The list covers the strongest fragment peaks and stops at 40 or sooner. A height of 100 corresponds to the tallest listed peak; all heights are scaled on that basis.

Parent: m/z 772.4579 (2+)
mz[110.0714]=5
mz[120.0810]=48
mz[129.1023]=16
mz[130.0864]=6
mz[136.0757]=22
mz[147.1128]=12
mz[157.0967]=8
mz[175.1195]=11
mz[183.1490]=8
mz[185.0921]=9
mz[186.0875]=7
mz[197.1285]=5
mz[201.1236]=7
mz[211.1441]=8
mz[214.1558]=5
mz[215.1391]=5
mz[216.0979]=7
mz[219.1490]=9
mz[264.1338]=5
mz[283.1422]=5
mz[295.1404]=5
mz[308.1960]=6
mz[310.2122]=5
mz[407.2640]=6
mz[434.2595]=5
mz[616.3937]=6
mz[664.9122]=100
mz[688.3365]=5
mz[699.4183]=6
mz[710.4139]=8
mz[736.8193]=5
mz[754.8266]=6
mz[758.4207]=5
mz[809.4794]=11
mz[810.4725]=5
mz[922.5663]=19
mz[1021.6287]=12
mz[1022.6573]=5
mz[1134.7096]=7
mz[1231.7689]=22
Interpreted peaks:
* 147.1128 = y1
* 434.2595 = y4
* 710.4139 = y6
* 809.4794 = y7
* 922.5663 = y8
* 1021.6287 = y9
* 1134.7096 = y10
* 1231.7689 = y11
* 616.3937 = y11^2
* 664.9122 = y12^2
* 216.0979 = b3
* 129.1023 = y1-H2O
* 130.0864 = y1-NH3
* 699.4183 = y13-H2O^2
* 295.1404 = b4-H2O
* 157.0967 = int. SP-CO
* 183.1490 = int. PL-CO
* 185.0921 = int. SP
* 201.1236 = int. LS
* 211.1441 = int. PL
* 308.1960 = int. PPL
* 310.2122 = int. PLV
* 407.2640 = int. PPLV
* 136.0757 = immonium Y
Hits: {"AGSPPLVIVYLSSLK": "99%"}
PTMs: none
Error: -0.6 ppm
Matched intensity: 70%
Backbone bonds with an ion: 9 of 14
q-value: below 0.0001
Protein: Uncharacterized protein (Esi_0018_0102, D7FNL1)
Taxon: Ectocarpus siliculosus

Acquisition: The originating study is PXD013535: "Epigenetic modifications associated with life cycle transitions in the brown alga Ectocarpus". Origin (species): Ectocarpus siliculosus. Sample details: strain: Ec32; material: histones from isolated nuclei; extract: acid-extracted histones, SDS-PAGE gel band, protease digest. The enzyme used for digestion was trypsin. Fragmentation: HCD; instrument: Q Exactive HF-X.